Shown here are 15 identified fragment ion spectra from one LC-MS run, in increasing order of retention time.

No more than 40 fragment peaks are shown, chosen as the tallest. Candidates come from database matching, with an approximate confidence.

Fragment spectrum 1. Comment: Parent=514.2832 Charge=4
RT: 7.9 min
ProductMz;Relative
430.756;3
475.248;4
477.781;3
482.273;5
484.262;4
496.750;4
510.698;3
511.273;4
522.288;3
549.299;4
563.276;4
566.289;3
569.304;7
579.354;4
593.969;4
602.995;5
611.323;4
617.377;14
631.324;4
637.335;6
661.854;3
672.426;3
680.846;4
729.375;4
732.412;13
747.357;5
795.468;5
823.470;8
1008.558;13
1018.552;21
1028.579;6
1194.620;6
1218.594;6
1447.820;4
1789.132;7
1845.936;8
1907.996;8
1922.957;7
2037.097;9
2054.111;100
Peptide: PKRKSPENAEGKDGAKLTK, 99%
PTMs: none | Mass error: -11.8 ppm | Backbone bonds with an ion: 10 of 18 | Source protein: High mobility group nucleosome-binding domain-containing protein 3 (Hmgn3, Q66H40) | Neutral mass: 2053.104 Da
Ion assignments: y8^2+ at 430.756, b10^2+ at 569.304, b5-H2O at 579.354, b17^3+ at 602.995, y6 at 617.377, b12^2+ at 661.854, y13^2+ at 680.846, y14^2+ at 729.375, y7 at 732.412, a7 at 795.468, b7 at 823.470, b9 at 1008.558, y10-H2O at 1028.579, b11 at 1194.620, b18 at 1907.996, parent at 2054.111

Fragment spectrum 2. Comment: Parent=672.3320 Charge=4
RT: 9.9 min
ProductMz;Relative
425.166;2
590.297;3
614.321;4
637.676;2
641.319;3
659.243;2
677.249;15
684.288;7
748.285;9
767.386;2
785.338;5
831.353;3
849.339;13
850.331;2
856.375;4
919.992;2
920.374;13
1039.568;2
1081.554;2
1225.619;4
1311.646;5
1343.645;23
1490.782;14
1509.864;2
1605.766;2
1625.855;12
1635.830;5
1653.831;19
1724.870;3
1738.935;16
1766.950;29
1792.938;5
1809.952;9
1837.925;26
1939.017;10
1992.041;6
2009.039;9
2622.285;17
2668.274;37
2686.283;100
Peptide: (ac)-ASQKRPSQRHGSKYLATASTM(ox)DHA, 90%
PTMs: acetylation on the N-terminus and oxidation on M21 | Mass error: -2.0 ppm | Backbone bonds with an ion: 8 of 23 | Source protein: Myelin basic protein (Mbp, P02688) | Neutral mass: 2685.299 Da
Ion assignments: y8^2+ at 425.166, y21^4+ at 590.297, y6-H2O at 659.243, y6 at 677.249, y7-CH4SO at 684.288, y7 at 748.285, y8-CH4SO at 785.338, y8-H2O at 831.353, y8 at 849.339, y8 M+1 at 850.331, y9-CH4SO at 856.375, y9 at 920.374, b9 at 1081.554, parent^2+ at 1343.645, b13 at 1490.782, y15 at 1605.766, a14 at 1625.855, b14-H2O at 1635.830, b14 at 1653.831, a15 at 1738.935, b15 at 1766.950, a16 at 1809.952, b16 at 1837.925, b17 at 1939.017, b18-H2O at 1992.041, parent at 2686.283

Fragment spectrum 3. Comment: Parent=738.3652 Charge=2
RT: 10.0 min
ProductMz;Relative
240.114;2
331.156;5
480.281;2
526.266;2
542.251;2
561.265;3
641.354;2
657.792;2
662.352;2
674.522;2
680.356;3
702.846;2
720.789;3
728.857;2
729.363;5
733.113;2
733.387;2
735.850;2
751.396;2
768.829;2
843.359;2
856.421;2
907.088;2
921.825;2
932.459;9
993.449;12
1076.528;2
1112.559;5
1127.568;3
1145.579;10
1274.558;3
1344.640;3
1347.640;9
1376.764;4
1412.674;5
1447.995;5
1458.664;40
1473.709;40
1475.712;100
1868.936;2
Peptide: VAAGTGSPSKTSTPNT, 90%
PTMs: none | Mass error: -7.1 ppm | Backbone bonds with an ion: 4 of 15 | Source protein: LIM and calponin homology domains 1 (Limch1, A0A8I5XVC5) | Neutral mass: 1474.716 Da
Ion assignments: y3 at 331.156, b7-H2O at 526.266, parent-H2O^2+ at 729.363, b10 at 856.421, y9 at 932.459, y11 at 1076.528, b13-H2O at 1127.568, b13 at 1145.579, parent at 1475.712

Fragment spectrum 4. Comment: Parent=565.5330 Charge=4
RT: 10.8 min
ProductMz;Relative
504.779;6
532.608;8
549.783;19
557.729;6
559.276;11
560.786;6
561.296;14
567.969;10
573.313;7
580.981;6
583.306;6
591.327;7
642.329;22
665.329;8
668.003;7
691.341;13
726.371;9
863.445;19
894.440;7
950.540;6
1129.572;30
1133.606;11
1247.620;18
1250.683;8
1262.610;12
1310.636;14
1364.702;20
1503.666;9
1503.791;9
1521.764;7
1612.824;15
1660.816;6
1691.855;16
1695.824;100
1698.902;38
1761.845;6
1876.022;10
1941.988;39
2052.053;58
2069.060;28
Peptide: (ac)-M(ox)QSNKTFNLEKQNHTPRK, 90%
PTMs: acetylation on the N-terminus and oxidation on M1 | Mass error: -8.7 ppm | Backbone bonds with an ion: 6 of 17 | Source protein: Non-POU domain-containing octamer-binding protein (Nono, Q5FVM4) | Neutral mass: 2258.103 Da
Ion assignments: y8^2+ at 504.779, y9-NH3^2+ at 560.786, y14^3+ at 580.981, y7-NH3 at 863.445, y10 at 1250.683, y11 at 1364.702, y13 at 1612.824, y16 at 1941.988, y17-H2O at 2052.053

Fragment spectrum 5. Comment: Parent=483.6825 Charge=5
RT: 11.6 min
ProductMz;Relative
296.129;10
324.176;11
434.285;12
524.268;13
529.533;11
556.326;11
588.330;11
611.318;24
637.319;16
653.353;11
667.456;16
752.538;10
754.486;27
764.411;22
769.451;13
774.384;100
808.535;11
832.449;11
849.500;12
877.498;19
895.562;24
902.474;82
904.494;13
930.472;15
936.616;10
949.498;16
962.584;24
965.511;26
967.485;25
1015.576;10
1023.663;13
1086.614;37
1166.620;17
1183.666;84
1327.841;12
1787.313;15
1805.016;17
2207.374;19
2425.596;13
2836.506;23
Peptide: AHSPSRKLILKPAIKYTRPTH, 90%
PTMs: none | Mass error: -12.8 ppm | Backbone bonds with an ion: 9 of 20 | Source protein: Microtubule-associated protein 2 (Map2, P15146) | Neutral mass: 2413.376 Da
Ion assignments: b3 at 296.129, y5 at 611.318, b7 at 764.411, y13^2+ at 769.451, y6 at 774.384, a8 at 849.500, b8 at 877.498, y7 at 902.474, y8 at 1015.576, y9 at 1086.614, y10-NH3 at 1166.620, y10 at 1183.666

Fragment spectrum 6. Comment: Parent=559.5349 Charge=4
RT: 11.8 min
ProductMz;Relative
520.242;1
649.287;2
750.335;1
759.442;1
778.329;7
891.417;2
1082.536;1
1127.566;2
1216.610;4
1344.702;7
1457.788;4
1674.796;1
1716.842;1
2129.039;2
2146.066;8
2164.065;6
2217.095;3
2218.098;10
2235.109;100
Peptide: SRFEEEIKAEQEERKKQA, 90%
PTMs: none | Mass error: -8.3 ppm | Backbone bonds with an ion: 7 of 17 | Source protein: EF-hand domain-containing protein D2 (Efhd2, Q4FZY0) | Neutral mass: 2234.110 Da
Ion assignments: b4 at 520.242, b5 at 649.287, a6 at 750.335, y6 at 759.442, b6 at 778.329, b7 at 891.417, y9-H2O at 1127.566, y10 at 1216.610, y11 at 1344.702, y12 at 1457.788, b17-NH3 at 2129.039, b17 at 2146.066, parent at 2235.109

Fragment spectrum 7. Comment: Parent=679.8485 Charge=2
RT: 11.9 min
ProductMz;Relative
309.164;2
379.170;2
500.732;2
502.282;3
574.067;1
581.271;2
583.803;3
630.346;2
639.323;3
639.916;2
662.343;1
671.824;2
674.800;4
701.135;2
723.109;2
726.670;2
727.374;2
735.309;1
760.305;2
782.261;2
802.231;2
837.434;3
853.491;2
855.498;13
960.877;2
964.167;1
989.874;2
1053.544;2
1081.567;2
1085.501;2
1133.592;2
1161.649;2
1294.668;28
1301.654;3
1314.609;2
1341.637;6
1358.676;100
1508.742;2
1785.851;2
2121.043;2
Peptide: GANNM(ox)PKQVEVR, 90%
PTMs: oxidation on M5 | Mass error: +3.8 ppm | Backbone bonds with an ion: 5 of 11 | Neutral mass: 1357.682 Da
Ion assignments: y4 at 502.282, y5 at 630.346, y7 at 855.498, b10 at 1085.501, y11 at 1301.654, parent at 1358.676

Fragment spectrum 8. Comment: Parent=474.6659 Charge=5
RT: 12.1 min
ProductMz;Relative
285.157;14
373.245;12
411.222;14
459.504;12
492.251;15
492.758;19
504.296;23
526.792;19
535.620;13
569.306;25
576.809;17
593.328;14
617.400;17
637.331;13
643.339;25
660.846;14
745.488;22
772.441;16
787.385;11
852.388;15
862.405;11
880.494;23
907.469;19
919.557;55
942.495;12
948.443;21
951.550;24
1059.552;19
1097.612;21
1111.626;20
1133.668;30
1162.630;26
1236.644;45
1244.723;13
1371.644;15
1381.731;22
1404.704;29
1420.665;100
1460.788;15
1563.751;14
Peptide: GPLYTHRQPSVTISSKIQKTK, 90%
PTMs: none | Mass error: -12.5 ppm | Backbone bonds with an ion: 6 of 20 | Source protein: Neurofilament medium polypeptide (Nefm, P12839) | Neutral mass: 2368.293 Da
Ion assignments: y6^2+ at 373.245, y4 at 504.296, b10^2+ at 569.306, y5 at 617.400, b12-NH3^2+ at 660.846, y6 at 745.488, y8 at 919.557, y10 at 1133.668, b11 at 1236.644

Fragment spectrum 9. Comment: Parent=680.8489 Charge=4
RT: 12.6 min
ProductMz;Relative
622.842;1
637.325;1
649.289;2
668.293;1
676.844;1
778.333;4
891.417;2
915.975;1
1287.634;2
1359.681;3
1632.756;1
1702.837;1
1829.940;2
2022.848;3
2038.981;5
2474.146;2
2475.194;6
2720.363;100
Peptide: SRFEEEIKAEQEERKKQAEEVK, 90%
PTMs: none | Mass error: -4.1 ppm | Backbone bonds with an ion: 6 of 21 | Source protein: EF-hand domain-containing protein D2 (Efhd2, Q4FZY0) | Neutral mass: 2719.366 Da
Ion assignments: y10^2+ at 622.842, b5 at 649.289, b6 at 778.333, b7 at 891.417, b21^2+ at 1287.634, y15 at 1829.940, b20 at 2475.194, parent at 2720.363

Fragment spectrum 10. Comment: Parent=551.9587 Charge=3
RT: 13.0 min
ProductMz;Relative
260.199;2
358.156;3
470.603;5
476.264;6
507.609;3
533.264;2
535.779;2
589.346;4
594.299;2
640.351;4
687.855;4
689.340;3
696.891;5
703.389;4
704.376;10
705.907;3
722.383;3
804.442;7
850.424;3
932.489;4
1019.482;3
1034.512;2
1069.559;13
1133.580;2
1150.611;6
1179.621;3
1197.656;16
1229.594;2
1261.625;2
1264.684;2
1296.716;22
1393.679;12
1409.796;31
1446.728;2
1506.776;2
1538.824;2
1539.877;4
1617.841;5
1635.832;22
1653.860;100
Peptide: DELVKHQTNISELK, 99%
PTMs: none | Mass error: -11.5 ppm | Backbone bonds with an ion: 11 of 13 | Neutral mass: 1652.854 Da
Ion assignments: y2 at 260.199, b3 at 358.156, y12^3+ at 470.603, y4 at 476.264, b9^2+ at 533.264, y5 at 589.346, y11-NH3^2+ at 640.351, b12-NH3^2+ at 689.340, y12-NH3^2+ at 696.891, y6 at 703.389, b6-H2O at 704.376, b6 at 722.383, y7 at 804.442, b7 at 850.424, y8 at 932.489, y9 at 1069.559, y10-H2O at 1179.621, y10 at 1197.656, y11 at 1296.716, y12 at 1409.796, y13 at 1538.824, parent at 1653.860

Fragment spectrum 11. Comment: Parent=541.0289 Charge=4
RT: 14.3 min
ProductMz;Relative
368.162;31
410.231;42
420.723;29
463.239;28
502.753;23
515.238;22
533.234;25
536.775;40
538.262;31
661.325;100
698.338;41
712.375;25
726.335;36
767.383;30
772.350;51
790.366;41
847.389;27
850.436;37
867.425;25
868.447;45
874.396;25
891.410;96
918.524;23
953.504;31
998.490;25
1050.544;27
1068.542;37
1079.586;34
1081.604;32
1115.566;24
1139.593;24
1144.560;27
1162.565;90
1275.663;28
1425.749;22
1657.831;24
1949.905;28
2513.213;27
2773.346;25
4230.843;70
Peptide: EAKVKGDGTISAITEKETHF, 99%
PTMs: none | Mass error: -9.1 ppm | Backbone bonds with an ion: 10 of 19 | Source protein: Sodium- and chloride-dependent GABA transporter 3 (Slc6a11, P31647) | Neutral mass: 2160.086 Da
Ion assignments: b4-H2O at 410.231, y8^2+ at 502.753, y4 at 533.234, parent-NH3^4+ at 536.775, y9^2+ at 538.262, y5 at 661.325, b8-H2O at 767.383, y6-H2O at 772.350, y6 at 790.366, y16^2+ at 867.425, b9-H2O at 868.447, y7-NH3 at 874.396, y7 at 891.410, b19^2+ at 998.490, b11-H2O at 1068.542, b12-H2O at 1139.593, y10-H2O at 1144.560, y10 at 1162.565, y11 at 1275.663

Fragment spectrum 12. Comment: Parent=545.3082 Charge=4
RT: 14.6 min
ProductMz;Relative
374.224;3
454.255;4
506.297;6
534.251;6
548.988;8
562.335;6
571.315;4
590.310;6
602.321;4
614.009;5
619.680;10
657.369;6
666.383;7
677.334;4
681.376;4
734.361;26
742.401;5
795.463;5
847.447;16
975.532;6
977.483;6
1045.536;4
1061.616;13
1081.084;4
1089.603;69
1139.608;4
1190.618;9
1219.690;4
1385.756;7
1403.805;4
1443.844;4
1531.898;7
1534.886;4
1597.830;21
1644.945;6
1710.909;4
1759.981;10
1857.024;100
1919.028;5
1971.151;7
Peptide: (pyro)-QPLPDLKNVKSKIGSTDNIK, 99%
PTMs: cyclisation to pyroglutamate on the N-terminus | Mass error: -0.9 ppm | Backbone bonds with an ion: 10 of 19 | Source protein: Microtubule-associated protein 2 (Map2, P15146) | Neutral mass: 2177.204 Da
Ion assignments: int. PDLK at 454.255, b5 at 534.251, y15^3+ at 548.988, y5 at 590.310, y17^3+ at 619.680, y18^3+ at 657.369, b12^2+ at 666.383, y6 at 677.334, y7 at 734.361, y8 at 847.447, y9 at 975.532, y10-NH3 at 1045.536, parent^2+ at 1089.603, y13-H2O at 1385.756, y15 at 1644.945, y16 at 1759.981, y17 at 1857.024, b18 at 1919.028

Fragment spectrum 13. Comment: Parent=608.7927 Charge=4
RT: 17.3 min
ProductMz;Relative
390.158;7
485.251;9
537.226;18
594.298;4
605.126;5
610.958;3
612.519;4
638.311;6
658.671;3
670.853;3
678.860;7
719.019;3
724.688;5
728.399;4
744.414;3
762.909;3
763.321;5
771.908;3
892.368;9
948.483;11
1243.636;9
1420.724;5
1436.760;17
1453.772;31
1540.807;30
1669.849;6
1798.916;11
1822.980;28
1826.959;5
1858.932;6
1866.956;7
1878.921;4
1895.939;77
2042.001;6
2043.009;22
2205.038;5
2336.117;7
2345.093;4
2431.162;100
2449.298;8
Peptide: PYEFPEESPIEQLEERRQR, 99%
PTMs: none | Mass error: -14.4 ppm | Backbone bonds with an ion: 9 of 18 | Source protein: AMP deaminase 2 (Ampd2, Q02356) | Neutral mass: 2431.142 Da
Ion assignments: b3 at 390.158, b4 at 537.226, y10^2+ at 678.860, y17^3+ at 724.688, y5 at 744.414, b6 at 763.321, b7 at 892.368, y15^2+ at 948.483, y9 at 1243.636, y11-NH3 at 1436.760, y11 at 1453.772, y12 at 1540.807, y13 at 1669.849, y15-NH3 at 1878.921, y15 at 1895.939, y16 at 2043.009

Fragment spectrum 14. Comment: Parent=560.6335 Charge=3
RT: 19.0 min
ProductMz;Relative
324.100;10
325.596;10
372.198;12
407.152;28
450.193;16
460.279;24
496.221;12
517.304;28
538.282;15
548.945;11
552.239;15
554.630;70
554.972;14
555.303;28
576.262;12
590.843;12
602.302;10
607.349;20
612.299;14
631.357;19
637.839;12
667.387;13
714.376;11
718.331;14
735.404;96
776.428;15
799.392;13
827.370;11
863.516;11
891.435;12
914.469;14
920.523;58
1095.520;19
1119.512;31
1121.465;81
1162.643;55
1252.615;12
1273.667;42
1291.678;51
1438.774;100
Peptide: QLFEELGKGAFSVVR, 99%
PTMs: none | Mass error: -15.2 ppm | Backbone bonds with an ion: 10 of 14 | Neutral mass: 1678.879 Da
Ion assignments: b3-NH3 at 372.198, y4 at 460.279, y10^2+ at 517.304, parent-H2O^3+ at 554.630, parent-NH3^3+ at 554.972, b11-NH3^2+ at 602.302, y5 at 607.349, y12-NH3^2+ at 637.839, y7 at 735.404, y14^2+ at 776.428, b7-H2O at 799.392, y8 at 863.516, y9 at 920.523, y11 at 1162.643, y12-H2O at 1273.667, y12 at 1291.678, y13 at 1438.774

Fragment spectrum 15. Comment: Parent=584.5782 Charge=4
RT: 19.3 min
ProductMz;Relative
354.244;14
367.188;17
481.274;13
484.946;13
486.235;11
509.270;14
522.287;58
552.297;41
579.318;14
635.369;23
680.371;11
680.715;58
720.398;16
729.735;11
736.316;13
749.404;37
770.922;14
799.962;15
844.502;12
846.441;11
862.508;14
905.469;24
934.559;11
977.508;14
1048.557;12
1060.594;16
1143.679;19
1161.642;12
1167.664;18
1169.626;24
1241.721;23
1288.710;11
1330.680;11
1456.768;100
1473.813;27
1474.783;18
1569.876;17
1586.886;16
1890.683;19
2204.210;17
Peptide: QSPKKPPAKDPLADLNIKDFL, 90%
PTMs: none | Mass error: -4.7 ppm | Backbone bonds with an ion: 9 of 20 | Source protein: Clathrin coat assembly protein AP180 (Snap91, Q05140) | Neutral mass: 2334.284 Da
Ion assignments: int. PKK at 354.244, int. PPAKD at 509.270, y4 at 522.287, b5-NH3 at 552.297, b11-NH3^2+ at 579.318, y5 at 635.369, y6 at 749.404, y7-H2O at 844.502, y7 at 862.508, y8 at 977.508, y9 at 1048.557, y19^2+ at 1060.594, y10-H2O at 1143.679, y10 at 1161.642, y11-NH3 at 1241.721, b14-NH3 at 1456.768, b14 at 1473.813, b15-NH3 at 1569.876, b15 at 1586.886, b20 at 2204.210

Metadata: The sample was sourced from Rattus norvegicus. Recorded for this sample: material: striatal slice releasate; extract: C18 microbead capture. Digestion enzyme: none used. Instrument for these spectra: timsTOF Pro 2.